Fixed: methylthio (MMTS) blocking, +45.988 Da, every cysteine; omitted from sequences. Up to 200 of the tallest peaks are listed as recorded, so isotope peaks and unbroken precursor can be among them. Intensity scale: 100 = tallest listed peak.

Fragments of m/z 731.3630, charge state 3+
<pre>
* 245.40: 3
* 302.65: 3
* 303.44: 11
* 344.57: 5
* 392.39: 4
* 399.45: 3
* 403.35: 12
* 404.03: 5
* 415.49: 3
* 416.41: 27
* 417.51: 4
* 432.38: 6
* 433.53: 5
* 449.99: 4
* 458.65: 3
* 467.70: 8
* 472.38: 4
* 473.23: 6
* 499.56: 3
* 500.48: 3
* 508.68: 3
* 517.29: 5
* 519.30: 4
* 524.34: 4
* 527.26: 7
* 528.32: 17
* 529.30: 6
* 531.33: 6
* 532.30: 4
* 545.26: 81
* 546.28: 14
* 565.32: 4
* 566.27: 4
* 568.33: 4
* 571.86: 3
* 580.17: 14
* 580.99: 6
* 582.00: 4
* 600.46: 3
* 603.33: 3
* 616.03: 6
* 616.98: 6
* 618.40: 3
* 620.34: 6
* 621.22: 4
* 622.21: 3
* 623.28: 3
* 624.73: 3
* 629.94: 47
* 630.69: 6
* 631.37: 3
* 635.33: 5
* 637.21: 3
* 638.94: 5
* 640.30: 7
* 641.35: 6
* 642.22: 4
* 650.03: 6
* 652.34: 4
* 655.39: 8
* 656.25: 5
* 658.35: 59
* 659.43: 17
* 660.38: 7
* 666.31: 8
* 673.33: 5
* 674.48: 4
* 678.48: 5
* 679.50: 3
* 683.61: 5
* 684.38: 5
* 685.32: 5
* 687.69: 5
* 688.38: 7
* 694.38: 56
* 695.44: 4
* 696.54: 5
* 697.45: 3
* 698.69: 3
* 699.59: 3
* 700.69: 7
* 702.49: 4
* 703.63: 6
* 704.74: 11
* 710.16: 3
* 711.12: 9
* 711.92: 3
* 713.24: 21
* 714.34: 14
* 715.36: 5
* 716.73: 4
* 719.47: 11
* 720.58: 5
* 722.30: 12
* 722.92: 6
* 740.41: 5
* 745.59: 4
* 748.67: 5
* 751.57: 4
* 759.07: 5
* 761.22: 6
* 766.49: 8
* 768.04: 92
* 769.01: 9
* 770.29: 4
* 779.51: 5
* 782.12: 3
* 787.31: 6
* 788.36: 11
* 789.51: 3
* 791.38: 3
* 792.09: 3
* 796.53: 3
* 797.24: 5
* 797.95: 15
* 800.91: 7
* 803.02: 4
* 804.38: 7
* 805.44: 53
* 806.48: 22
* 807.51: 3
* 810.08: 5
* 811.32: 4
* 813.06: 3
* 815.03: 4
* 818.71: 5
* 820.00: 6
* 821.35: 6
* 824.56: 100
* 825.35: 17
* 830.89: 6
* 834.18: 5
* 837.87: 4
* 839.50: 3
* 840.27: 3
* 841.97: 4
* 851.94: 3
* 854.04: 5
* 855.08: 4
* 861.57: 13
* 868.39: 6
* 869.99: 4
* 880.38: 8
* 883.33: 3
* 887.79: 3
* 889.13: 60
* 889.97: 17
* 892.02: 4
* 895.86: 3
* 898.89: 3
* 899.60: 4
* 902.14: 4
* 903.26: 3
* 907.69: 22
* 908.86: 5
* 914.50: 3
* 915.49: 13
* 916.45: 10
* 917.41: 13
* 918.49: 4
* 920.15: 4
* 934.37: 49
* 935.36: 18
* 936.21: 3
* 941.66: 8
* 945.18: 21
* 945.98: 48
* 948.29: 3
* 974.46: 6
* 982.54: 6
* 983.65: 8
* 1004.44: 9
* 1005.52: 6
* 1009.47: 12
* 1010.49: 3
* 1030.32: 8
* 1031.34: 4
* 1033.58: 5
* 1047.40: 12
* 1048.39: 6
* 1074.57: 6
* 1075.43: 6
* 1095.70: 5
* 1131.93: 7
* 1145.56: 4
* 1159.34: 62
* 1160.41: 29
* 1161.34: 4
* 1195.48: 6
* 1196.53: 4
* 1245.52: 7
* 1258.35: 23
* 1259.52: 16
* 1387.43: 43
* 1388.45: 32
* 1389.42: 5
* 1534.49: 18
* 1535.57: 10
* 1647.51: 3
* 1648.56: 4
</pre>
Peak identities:
545.26,y4
658.35,y5
805.44,y6
403.35,y6²⁺
934.37,y7
713.24,y11²⁺
915.49,b8
1030.32,b9
1159.34,b10
580.17,b10²⁺
1258.35,b11
629.94,b11²⁺
1387.43,b12
694.38,b12²⁺
1534.49,b13
768.04,b13²⁺
824.56,b14²⁺
889.13,b15²⁺
945.18,b16²⁺
1009.47,b17²⁺
788.36,y6-NH3
917.41,y7-NH3
546.28,y4+i
659.43,y5+i
789.51,y6-NH3+i
806.48,y6+i
918.49,y7-NH3+i
935.36,y7+i
1031.34,b9+i
1160.41,b10+i
1259.52,b11+i
1388.45,b12+i
1535.57,b13+i
Candidates:
1. LPEEGEIFDEVEFIELQR (99%)
Elemental formula: C99H150N22O34
Calculated mass: 2191.0685 Da
Precursor mass error: -0.6 ppm
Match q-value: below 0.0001
Source protein: Uncharacterized protein (BEMITA_LOCUS1646, A0A9P0A118)
Taxon: Bemisia tabaci
Stretches of unproven order: L1-I7

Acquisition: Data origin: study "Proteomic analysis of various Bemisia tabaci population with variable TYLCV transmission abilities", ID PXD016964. The sample analysed here came from Bemisia tabaci. Adults ground in liquid nitrogen, TCA-acetone precipitation, urea solubilisation, DTT reduction, MMTS blocking, trypsin digestion, SPE desalting; nanoLC C18 on LTQ Orbitrap Velos, top-10 DDA, triplicate injections with blanks. Sample details: material: whole adult insects; medium: cotton seedlings. The enzyme used for digestion was trypsin. Mass spectrometer used: LTQ Orbitrap Velos. Fragment tolerance: 0.5 m/z.